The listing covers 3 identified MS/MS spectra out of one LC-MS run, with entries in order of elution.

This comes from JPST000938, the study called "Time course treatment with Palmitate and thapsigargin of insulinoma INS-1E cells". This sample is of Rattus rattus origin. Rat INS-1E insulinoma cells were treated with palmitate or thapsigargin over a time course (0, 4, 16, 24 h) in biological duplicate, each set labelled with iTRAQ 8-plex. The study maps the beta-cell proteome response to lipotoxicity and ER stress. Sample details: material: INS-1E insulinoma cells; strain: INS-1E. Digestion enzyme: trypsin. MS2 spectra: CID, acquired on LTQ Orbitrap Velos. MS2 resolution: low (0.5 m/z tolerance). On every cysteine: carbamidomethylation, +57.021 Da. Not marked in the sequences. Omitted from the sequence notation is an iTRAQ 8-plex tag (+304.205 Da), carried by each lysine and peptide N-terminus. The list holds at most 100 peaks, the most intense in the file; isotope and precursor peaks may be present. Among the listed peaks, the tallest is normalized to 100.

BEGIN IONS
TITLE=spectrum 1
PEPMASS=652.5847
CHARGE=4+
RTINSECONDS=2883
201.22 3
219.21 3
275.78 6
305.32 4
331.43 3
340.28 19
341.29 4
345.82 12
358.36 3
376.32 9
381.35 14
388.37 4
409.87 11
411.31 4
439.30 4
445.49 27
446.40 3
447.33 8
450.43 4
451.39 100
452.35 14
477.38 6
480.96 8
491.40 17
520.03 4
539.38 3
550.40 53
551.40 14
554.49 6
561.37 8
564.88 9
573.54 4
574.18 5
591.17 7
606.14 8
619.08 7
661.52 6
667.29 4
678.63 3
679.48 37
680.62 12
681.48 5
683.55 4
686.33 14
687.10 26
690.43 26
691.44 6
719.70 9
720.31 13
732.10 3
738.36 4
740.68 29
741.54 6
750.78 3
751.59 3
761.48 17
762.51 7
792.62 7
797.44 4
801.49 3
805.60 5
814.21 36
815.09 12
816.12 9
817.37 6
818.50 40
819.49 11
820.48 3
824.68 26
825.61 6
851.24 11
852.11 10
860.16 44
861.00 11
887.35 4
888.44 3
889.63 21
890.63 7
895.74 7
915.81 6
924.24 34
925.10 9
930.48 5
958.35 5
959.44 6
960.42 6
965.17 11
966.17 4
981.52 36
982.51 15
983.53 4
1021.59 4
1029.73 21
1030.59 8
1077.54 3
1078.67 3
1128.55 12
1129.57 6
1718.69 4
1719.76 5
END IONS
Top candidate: AANEAGYFNEEM[Oxidation]APIEVK
Posterior probability: 99%
Modifications: oxidation on M12; Explained intensity: 74%
Assignments: 451.39 (y1); 550.40 (y2); 275.78 (y2 2+); 679.48 (y3); 340.28 (y3 2+); 792.62 (y4); 889.63 (y5); 445.49 (y5 2+); 480.96 (y6 2+); 554.49 (y7 2+); 619.08 (y8 2+); 683.55 (y9 2+); 740.68 (y10 2+); 814.21 (y11 2+); 895.74 (y12 2+); 924.24 (y13 2+); 959.44 (y14 2+); 376.32 (b1); 447.33 (b2); 561.37 (b3); 690.43 (b4); 345.82 (b4 2+); 761.48 (b5); 381.35 (b5 2+); 818.50 (b6); 409.87 (b6 2+); 981.52 (b7); 491.40 (b7 2+); 1128.55 (b8); 564.88 (b8 2+); 686.33 (b10 2+); 824.68 (b12 2+); 1718.69 (b13); 860.16 (b13 2+); 965.17 (b15 2+); 1029.73 (b16 2+); 661.52 (y3-H2O); 801.49 (b6-NH3); 452.35 (y1 iso1); 551.40 (y2 iso1); 680.62 (y3 iso1); 691.44 (b4 iso1); 762.51 (b5 iso1); 819.49 (b6 iso1); 890.63 (y5 iso1); 982.51 (b7 iso1); 1129.57 (b8 iso1); 1719.76 (b13 iso1)

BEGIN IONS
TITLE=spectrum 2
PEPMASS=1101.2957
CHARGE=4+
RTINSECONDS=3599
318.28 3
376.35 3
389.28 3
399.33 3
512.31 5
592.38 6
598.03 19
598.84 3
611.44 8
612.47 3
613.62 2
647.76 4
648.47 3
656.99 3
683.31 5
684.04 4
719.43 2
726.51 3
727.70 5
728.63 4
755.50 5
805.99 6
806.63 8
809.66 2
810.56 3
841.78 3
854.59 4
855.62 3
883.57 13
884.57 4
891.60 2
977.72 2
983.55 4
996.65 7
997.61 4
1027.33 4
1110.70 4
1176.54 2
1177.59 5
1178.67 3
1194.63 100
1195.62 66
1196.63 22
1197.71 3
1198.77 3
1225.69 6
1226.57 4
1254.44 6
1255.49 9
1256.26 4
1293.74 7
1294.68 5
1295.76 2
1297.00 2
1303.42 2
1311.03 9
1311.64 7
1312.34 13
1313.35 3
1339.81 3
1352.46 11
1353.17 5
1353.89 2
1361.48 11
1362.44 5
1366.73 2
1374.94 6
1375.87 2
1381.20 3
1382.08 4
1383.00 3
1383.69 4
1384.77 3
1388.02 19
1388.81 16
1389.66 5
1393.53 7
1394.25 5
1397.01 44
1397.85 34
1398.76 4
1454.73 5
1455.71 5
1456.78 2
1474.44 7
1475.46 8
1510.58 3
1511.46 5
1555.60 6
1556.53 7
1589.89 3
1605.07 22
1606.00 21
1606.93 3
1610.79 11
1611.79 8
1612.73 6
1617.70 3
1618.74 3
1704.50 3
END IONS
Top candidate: ASEYQLNDSAAYYLNDLDRLTAPGYVPNEQDVLHSR
Posterior probability: 99%
Modifications: only the fixed ones; Explained intensity: 57%
Assignments: 399.33 (y3); 512.31 (y4); 611.44 (y5); 726.51 (y6); 854.59 (y7); 983.55 (y8); 1194.63 (y10); 598.03 (y10 2+); 1293.74 (y11); 1610.79 (y14); 1255.49 (y22 2+); 376.35 (b1); 592.38 (b3); 755.50 (b4); 883.57 (b5); 996.65 (b6); 1110.70 (b7); 1225.69 (b8); 1383.69 (b10); 1454.73 (b11); 1617.70 (b12); 1311.03 (b20 2+); 1361.48 (b21 2+); 1397.01 (b22 2+); 1605.07 (b26 2+); 1366.73 (b10-NH3); 1352.46 (b21-H2O 2+); 1388.02 (b22-H2O 2+); 612.47 (y5 iso1); 855.62 (y7 iso1); 884.57 (b5 iso1); 997.61 (b6 iso1); 1195.62 (y10 iso1); 1226.57 (b8 iso1); 1384.77 (b10 iso1); 1455.71 (b11 iso1); 1611.79 (y14 iso1); 1618.74 (b12 iso1)

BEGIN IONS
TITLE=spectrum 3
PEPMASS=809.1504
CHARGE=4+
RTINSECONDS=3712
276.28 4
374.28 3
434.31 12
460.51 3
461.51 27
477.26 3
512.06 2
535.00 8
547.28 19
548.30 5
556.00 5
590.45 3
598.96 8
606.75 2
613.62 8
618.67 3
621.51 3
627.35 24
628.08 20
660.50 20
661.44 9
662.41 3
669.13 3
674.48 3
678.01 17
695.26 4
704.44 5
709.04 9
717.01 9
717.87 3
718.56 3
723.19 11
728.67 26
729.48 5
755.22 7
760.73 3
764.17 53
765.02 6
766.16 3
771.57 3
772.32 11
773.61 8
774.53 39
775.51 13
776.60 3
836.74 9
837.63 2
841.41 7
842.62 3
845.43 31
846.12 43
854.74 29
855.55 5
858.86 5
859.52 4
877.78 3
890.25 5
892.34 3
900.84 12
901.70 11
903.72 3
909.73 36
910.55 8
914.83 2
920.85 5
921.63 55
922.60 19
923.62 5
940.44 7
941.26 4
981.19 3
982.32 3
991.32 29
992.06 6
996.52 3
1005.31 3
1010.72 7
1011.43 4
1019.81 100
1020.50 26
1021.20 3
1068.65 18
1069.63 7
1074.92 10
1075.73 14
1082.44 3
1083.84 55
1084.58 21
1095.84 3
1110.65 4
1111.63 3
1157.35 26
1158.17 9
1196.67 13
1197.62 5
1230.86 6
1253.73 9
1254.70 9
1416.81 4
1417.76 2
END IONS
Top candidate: EILNFFQGYQYATEDGLVHTNDQAR
Posterior probability: 99%
Modifications: only the fixed ones; Explained intensity: 63%
Assignments: 374.28 (y3); 704.44 (y6); 841.41 (y7); 1110.65 (y10); 678.01 (y12 2+); 728.67 (y13 2+); 764.17 (y14 2+); 845.43 (y15 2+); 909.73 (y16 2+); 991.32 (y17 2+); 1019.81 (y18 2+); 1083.84 (y19 2+); 1157.35 (y20 2+); 434.31 (b1); 547.28 (b2); 660.50 (b3); 774.53 (b4); 921.63 (b5); 461.51 (b5 2+); 1068.65 (b6); 535.00 (b6 2+); 1196.67 (b7); 598.96 (b7 2+); 1253.73 (b8); 627.35 (b8 2+); 1416.81 (b9); 709.04 (b9 2+); 548.30 (b2 iso1); 661.44 (b3 iso1); 775.51 (b4 iso1); 922.60 (b5 iso1); 1069.63 (b6 iso1); 1111.63 (y10 iso1); 1197.62 (b7 iso1); 1254.70 (b8 iso1); 1417.76 (b9 iso1)